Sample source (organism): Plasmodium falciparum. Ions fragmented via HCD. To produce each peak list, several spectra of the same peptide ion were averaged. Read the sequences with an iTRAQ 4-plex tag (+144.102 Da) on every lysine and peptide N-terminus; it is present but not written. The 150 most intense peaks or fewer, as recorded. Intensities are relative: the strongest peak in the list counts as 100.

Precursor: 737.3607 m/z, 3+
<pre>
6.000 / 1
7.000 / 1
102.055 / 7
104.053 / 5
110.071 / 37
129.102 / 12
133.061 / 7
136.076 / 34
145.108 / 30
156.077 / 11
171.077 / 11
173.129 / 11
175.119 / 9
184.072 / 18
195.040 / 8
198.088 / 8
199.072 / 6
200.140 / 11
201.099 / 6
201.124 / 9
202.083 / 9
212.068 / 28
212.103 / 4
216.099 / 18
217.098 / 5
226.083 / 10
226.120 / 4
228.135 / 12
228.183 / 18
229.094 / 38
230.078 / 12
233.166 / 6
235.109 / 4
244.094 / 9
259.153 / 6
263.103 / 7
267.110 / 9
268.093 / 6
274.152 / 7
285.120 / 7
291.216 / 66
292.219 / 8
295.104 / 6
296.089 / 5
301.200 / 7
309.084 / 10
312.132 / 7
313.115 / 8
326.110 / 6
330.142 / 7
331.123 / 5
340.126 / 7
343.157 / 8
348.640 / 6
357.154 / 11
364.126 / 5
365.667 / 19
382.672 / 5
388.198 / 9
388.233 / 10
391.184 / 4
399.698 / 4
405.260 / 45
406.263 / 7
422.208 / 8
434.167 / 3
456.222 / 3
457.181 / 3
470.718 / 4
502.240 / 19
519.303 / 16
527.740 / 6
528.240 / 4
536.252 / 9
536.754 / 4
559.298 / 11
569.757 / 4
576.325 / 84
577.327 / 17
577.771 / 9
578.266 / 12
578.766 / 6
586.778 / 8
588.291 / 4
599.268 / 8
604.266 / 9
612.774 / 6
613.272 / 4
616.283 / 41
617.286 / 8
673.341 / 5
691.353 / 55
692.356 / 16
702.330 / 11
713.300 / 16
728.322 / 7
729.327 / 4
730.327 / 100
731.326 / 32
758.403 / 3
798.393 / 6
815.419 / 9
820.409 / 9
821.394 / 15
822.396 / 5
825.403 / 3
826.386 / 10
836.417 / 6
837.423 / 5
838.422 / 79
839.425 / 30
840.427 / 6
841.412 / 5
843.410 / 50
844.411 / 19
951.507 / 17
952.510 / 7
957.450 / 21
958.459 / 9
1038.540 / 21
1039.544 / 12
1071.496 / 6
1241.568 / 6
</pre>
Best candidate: ENNNNINNTSIFDGNNK
How sure: 0.99
Modified residues: only the fixed ones | Calculated mass: 2209.0603 Da | Explained intensity: 67% | Cleavages seen: 16 of 16 | Order not shown by the fragments: none
Peaks accounted for: E immonium 102.055, whole tag 145.108, int SI-CO 173.129, int NT-H2O 198.088, int NI-CO 200.140, int NN-CO 201.099, int SI 201.124, int NT 216.099, int NI 228.135, int NN 229.094, int FD-CO 235.109, int FD 263.103, b1+ 274.152, y1+ 291.216, y1+ 13C 292.219, int NNT-H2O 312.132, int NNT 330.142, b2+ 388.198, y2-NH3+ 388.233, y2+ 405.260, y2+ 13C 406.263, int FDGN 434.167, int NNNI 456.222, int NNNN 457.181, b3+ 502.240, y3+ 519.303, y4-NH3+ 559.298, y4+ 576.325, y4+ 13C 577.327, a4+ 588.291, b4+ 616.283, b4+ 13C 617.286, y5-H2O+ 673.341, y5+ 691.353, y5+ 13C 692.356, a5+ 702.330, b5-NH3+ 713.300, b5+ 730.327, b5+ 13C 731.326, a6+ 815.419, y6-H2O+ 820.409, y6-NH3+ 821.394, y6-NH3+ 13C 822.396, b6-H2O+ 825.403, b6-NH3+ 826.386, y6+ 838.422, y6+ 13C 839.425, y6+ 13C2 840.427, b6+ 843.410, b6+ 13C 844.411, y7+ 951.507, y7+ 13C 952.510, b7+ 957.450, b7+ 13C 958.459, y8+ 1038.540, y8+ 13C 1039.544, b8+ 1071.496, b10-H2O+ 1241.568